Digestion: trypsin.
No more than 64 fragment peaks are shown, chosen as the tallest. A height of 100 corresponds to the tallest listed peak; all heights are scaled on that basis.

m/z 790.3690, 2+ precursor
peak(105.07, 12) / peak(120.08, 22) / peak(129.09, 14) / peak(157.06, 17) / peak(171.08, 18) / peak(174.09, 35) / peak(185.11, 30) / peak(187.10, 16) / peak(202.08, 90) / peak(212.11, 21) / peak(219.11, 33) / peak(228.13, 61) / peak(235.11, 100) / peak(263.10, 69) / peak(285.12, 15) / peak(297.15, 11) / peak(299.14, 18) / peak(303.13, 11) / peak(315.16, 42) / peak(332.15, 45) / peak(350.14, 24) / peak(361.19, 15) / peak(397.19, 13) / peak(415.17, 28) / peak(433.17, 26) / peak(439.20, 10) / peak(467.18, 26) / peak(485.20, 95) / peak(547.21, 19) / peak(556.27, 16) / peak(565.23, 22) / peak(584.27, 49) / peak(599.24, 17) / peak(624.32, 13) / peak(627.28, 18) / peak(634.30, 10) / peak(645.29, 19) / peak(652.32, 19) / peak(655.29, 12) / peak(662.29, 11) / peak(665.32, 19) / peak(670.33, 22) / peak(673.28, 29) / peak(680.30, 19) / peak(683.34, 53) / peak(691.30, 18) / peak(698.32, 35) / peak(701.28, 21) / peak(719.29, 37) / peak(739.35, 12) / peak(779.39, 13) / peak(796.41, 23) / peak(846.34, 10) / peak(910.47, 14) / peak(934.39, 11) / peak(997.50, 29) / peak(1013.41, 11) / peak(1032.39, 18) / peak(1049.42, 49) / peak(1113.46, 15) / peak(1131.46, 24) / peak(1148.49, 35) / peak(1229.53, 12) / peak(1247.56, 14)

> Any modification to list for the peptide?
None.

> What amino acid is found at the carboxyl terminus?
Serine (S).

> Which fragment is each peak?
b2	263.10
b3	350.14
b5	565.23
b9	934.39
b10	1049.42
b11	1148.49
b12	1247.56
y2-H2O	202.08
y10-H2O	997.50
b4-H2O	433.17
b5-H2O	547.21
b8-NH3	846.34
b10-NH3	1032.39
b11-NH3	1131.46
b12-H2O	1229.53
a2	235.11
int. STN-H2O	285.12
int. PNS	299.14
int. STN	303.13
int. PNSAD	485.20
int. PNSADV	584.27
Imm-F	120.08

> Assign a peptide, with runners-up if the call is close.
DFSTNPNSADVVLNS
Assignment confidence: 99%

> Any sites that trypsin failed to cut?
The peptide contains none.

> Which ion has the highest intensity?
mz=235.11; ion=a2; description=the first 2 residues (DF), charge 1+, minus CO

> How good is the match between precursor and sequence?
Calculated m/z 790.3654 implies an error of +4.6 ppm.

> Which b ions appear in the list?
b2, b3, b5, b9, b10, b11 and b12.